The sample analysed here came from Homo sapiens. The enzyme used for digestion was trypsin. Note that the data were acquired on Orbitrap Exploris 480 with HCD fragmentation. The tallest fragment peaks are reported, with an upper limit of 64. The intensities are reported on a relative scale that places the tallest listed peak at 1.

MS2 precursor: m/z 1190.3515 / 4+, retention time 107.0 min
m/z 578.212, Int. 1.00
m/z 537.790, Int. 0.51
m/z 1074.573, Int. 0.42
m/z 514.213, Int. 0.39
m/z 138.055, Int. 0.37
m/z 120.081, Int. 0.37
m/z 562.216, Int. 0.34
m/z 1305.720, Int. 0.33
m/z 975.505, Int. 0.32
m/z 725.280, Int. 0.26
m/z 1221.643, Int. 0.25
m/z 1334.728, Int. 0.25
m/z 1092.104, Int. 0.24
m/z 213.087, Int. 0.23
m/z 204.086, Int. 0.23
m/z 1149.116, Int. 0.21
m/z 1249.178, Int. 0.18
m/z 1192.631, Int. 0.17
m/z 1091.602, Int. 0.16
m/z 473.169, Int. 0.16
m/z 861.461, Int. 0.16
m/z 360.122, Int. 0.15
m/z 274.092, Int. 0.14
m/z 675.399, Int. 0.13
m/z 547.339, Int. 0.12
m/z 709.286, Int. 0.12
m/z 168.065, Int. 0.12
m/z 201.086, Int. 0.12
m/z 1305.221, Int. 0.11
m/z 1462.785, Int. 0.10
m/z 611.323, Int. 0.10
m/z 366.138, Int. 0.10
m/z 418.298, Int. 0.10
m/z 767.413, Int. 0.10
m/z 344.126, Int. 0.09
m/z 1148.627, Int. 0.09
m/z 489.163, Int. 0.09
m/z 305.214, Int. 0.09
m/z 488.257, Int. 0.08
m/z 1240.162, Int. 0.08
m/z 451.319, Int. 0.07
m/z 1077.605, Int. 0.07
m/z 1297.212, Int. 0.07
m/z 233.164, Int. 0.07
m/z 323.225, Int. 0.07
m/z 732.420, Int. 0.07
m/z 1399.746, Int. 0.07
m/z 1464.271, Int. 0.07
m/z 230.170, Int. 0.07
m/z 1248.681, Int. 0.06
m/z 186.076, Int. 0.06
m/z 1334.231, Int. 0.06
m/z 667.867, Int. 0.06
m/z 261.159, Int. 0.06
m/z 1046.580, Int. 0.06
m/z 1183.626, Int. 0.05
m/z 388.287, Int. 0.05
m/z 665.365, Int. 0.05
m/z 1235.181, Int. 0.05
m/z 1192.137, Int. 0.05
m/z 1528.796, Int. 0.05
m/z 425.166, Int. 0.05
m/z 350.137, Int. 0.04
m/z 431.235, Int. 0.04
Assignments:
ion	m/z
imm F	120.081
y2-H2O	201.086
internal-FL-CO	233.164
internal-FL	261.159
tag ion	305.214
y3	350.137
internal-P[+15.9949]DM	360.122
b1	418.298
internal-P[+15.9949]DME	489.163
b2	547.339
y5	578.212
b3	675.399
y6	725.280
b4	732.420
b5	861.461
b6	975.505
a7	1046.580
b7	1074.573
b14++	1091.602
b14++ iso1	1092.104
b15++	1149.116
b16-H2O++	1183.626
b16++	1192.631
b8	1221.643
b17-H2O++	1240.162
b17++	1249.178
b18-NH3++	1297.212
b18++	1305.720
b19++	1334.231
b9	1334.728
b20++	1399.746
b10	1462.785
b21++	1464.271
Best match: [+304.2071]-LEQGENVFLQATDK[+304.2071]N[+0.9840]SLLGMEGANSIFSGFLLFP[+15.9949]DMEA (0.50) or [+304.2071]-LEQGENVFLQATDK[+304.2071]N[+0.9840]SLLGMEGANSIFSGFLLFPDM[+15.9949]EA (0.40)
The peaks do not settle the modification site.
From protein: Complement C1q subcomponent subunit B (C1QB, P02746)